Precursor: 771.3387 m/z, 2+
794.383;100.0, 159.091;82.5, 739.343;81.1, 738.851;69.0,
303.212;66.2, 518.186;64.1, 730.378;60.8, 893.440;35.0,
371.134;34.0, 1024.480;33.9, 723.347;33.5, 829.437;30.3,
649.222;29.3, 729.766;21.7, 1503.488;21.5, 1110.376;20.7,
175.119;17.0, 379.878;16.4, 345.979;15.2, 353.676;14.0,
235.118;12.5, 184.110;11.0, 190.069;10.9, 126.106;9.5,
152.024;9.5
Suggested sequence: DSWEMVASM[+15.9949]ADKR
Certainty: very strong, 99%
Molecular formula: C63H100N18O23S2 | Monoisotopic mass: 1540.6650 Da | Precursor error: -1.4 ppm | Intensity explained: 62% | Bond coverage: 6 of 12 | Organism: Homo sapiens | Observed mass: 1540.663 Da | Residues whose order the peaks leave open: D1-E4, S8-D11
Peak identities: 159.09 -> immonium W, 175.12 -> y1, 303.21 -> y2, 371.13 -> b3-H2O, 518.19 -> b4, 649.22 -> b5, 723.35 -> y6, 730.38 -> y7-CH4SO, 794.38 -> y7, 893.44 -> y8, 1024.48 -> y9

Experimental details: Origin (species): Homo sapiens. Proteins were cut into peptides with trypsin. Ion dissociation was performed by HCD.